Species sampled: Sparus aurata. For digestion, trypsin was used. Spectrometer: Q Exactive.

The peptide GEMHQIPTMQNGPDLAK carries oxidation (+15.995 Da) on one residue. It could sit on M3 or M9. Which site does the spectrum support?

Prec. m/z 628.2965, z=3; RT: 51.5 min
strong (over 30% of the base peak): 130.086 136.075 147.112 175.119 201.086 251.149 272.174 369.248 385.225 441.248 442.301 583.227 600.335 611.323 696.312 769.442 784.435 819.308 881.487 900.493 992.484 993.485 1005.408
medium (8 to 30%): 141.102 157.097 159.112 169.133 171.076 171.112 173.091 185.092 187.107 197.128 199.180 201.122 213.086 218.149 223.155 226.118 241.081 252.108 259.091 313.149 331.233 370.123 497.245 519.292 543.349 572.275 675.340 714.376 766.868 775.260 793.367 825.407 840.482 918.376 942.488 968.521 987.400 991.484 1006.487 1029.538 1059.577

Modified at M9: GEMHQIPTM[Oxidation]QNGPDLAK. Compatible with b5 at 583.227, b6 at 696.312 and b7 at 793.367: M9. Not compatible: M3.

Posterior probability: 0.99
What each peak is: {"y1": 147.11, "b6": 696.31, "b5": 583.23, "y1-NH3": 130.09, "y6": 600.34, "y8-NH3": 825.41, "y2": 218.15, "y2-NH3": 201.12, "y7": 714.38, "y3": 331.23, "b7": 793.37}